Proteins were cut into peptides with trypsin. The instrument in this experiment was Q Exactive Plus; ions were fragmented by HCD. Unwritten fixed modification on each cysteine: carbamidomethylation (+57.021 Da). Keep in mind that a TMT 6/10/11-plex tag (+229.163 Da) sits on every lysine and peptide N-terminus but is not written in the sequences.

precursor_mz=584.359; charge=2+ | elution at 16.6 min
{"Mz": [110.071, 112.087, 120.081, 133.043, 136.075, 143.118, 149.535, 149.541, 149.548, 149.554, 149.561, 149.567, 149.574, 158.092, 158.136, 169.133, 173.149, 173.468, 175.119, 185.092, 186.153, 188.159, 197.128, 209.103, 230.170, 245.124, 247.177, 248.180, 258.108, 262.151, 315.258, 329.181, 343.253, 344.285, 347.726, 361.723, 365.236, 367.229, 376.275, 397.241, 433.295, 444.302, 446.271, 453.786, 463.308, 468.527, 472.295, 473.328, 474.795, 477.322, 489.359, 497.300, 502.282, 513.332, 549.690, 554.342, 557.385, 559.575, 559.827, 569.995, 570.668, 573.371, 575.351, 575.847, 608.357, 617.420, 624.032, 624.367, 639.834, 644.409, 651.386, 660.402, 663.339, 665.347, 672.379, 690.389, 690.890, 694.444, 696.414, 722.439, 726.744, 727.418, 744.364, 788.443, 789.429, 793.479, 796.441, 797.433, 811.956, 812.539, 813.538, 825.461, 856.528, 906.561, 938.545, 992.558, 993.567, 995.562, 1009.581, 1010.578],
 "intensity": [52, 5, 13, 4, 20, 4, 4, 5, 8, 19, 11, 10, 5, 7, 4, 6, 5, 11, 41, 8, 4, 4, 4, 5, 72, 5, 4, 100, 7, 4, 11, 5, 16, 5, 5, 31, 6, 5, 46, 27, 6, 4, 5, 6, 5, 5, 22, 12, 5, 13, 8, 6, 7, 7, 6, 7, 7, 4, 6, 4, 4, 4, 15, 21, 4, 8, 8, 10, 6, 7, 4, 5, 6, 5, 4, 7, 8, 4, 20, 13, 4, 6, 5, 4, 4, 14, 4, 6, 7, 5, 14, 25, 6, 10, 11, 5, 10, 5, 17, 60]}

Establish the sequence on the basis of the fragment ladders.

The uncharged mass of the precursor at m/z 584.359 (2+) is 1166.703 Da.

The y ions, taken from the C-terminus, build up from water plus a proton (19.018):
y1 175.119: +156.101 = R
y2 262.151: +87.032 = S
y4 446.271: +184.120 = perhaps A + L/I (order unknown)
y6 696.414: +250.143 = perhaps H + L/I (order unknown)
y7 825.461: +129.047 = E
Remainder from the last y ion to MH+: 342.25 = L/I with the terminal +229.16

Reading the b ions from the N-terminus, with a proton (1.007) as the start:
b1 343.253: +342.246 = L/I with the terminal +229.16
b2 472.295: +129.042 = E
b4 722.439: +250.144 = perhaps H + L/I (order unknown)
b5 793.479: +71.040 = A
b6 906.561: +113.082 = L/I
End of the b ladder to MH+ - H2O: 243.14 = perhaps R + S (order unknown)

That gives LE[250.144 Da]ALSR; these steps do not settle the rest. Leu and Ile weigh the same, so both are written L.

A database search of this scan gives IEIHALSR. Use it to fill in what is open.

- IH: calculated 250.143, observed 250.144
Calculated mass 1166.697 Da; observed 1166.703 Da.

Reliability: probable, 90%
Fragment ions:
| m/z | ion |
|---|---|
| 110.07 | imm. H |
| 112.09 | imm. R-NH3 |
| 158.09 | y1-NH3 |
| 175.12 | y1 |
| 230.17 | whole tag |
| 245.12 | y2-NH3 |
| 262.15 | y2 |
| 315.26 | a1 |
| 343.25 | b1 |
| 361.72 | b4^2 |
| 397.24 | b5^2 |
| 444.30 | a2 |
| 446.27 | y4 |
| 453.79 | b6^2 |
| 472.30 | b2 |
| 497.30 | b7^2 |
| 557.39 | a3 |
| 575.35 | precursor-H2O^2 |
| 575.85 | precursor-NH3^2 |
| 694.44 | a4 |
| 696.41 | y6 |
| 722.44 | b4 |
| 793.48 | b5 |
| 825.46 | y7 |
| 906.56 | b6 |